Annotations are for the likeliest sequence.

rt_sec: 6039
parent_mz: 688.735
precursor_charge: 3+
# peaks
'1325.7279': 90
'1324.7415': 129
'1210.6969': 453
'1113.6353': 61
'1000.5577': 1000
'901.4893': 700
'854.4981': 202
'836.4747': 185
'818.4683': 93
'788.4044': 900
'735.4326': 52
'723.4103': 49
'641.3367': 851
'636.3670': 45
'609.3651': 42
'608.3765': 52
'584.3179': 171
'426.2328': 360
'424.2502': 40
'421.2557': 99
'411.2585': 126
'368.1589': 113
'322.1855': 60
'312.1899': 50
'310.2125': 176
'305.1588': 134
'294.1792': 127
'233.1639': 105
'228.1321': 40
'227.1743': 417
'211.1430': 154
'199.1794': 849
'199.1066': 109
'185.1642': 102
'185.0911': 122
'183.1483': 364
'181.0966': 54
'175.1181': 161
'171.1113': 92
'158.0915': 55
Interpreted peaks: {"158.0915": "y1-NH3", "171.1113": "internal TP-CO", "175.1181": "y1", "181.0966": "internal TP-H2O", "183.1483": "internal PI-CO", "199.1066": "internal TP", "199.1794": "a2", "211.1430": "internal PI", "227.1743": "b2", "228.1321": "internal LN", "294.1792": "internal PTL-H2O", "305.1588": "y2-NH3", "310.2125": "b3-H2O", "312.1899": "internal PTL", "322.1855": "y2", "368.1589": "internal FGY", "411.2585": "b4-H2O", "421.2557": "y3", "426.2328": "internal PTLN", "584.3179": "y4", "609.3651": "b6-H2O", "636.3670": "internal PTLNPI", "641.3367": "y5", "788.4044": "y6", "818.4683": "y14 2+", "836.4747": "b8-H2O", "854.4981": "b8", "901.4893": "y7", "1000.5577": "y8", "1113.6353": "y9", "1210.6969": "y10", "1324.7415": "y11"}
Sequence: LITTPTLNPIVIFGYVFR, very strong
Mods: none
Theoretical neutral mass: 2063.1819 Da
Explained intensity: 93%
Bonds covered: 13 of 17
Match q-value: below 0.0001
From protein: Photosystem II CP43 reaction center protein (psbC, A0A6B9XQU0)
Residues: 196-213
Residues whose order the peaks leave open: P5-L7

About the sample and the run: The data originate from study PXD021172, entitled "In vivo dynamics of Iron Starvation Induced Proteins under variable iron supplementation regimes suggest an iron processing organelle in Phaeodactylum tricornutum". Species: Phaeodactylum tricornutum. Sample conditions: material: cells. Digestion was done with trypsin. Analysis was carried out on Q Exactive Plus.